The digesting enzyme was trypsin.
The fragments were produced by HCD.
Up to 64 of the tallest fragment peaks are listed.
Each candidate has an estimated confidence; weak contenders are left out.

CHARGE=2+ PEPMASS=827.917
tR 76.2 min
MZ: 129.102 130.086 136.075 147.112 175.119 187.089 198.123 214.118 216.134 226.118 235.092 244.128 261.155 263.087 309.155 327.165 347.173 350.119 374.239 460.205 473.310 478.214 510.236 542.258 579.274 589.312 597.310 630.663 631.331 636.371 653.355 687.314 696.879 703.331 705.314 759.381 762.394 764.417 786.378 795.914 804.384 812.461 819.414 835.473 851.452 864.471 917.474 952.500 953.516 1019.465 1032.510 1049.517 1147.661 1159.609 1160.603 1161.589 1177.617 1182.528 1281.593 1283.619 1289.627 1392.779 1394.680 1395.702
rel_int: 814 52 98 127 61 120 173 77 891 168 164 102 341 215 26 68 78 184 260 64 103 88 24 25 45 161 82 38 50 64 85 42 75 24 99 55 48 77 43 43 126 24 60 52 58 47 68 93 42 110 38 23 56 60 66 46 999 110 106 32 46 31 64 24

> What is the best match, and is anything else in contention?
MMSKPQTSGAYVLNK 99%

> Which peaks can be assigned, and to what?
147.112 y1
261.155 y2
374.239 y3
473.310 y4
636.371 y5
764.417 y7
851.452 y8
952.500 y9
1177.617 y11
589.312 y11(2+)
653.355 y12(2+)
696.879 y13(2+)
762.394 y14(2+)
263.087 b2
350.119 b3
478.214 b4
703.331 b6
804.384 b7
1019.465 b10
510.236 b10(2+)
1182.528 b11
1281.593 b12
1394.680 b13
129.102 y1-18
130.086 y1-17
244.128 y2-17
1159.609 y11-18
1160.603 y11-17
460.205 b4-18
235.092 a2
819.414 precursor-17(2+)
198.123 int. PQ-28
216.134 int. SK
226.118 int. PQ
309.155 int. PQT-18
327.165 int. PQT
347.173 int. MSK
542.258 int. PQTSGA
136.075 immonium Y

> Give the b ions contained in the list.
b2, b3, b4, b6, b7, b10, b11, b12 and b13.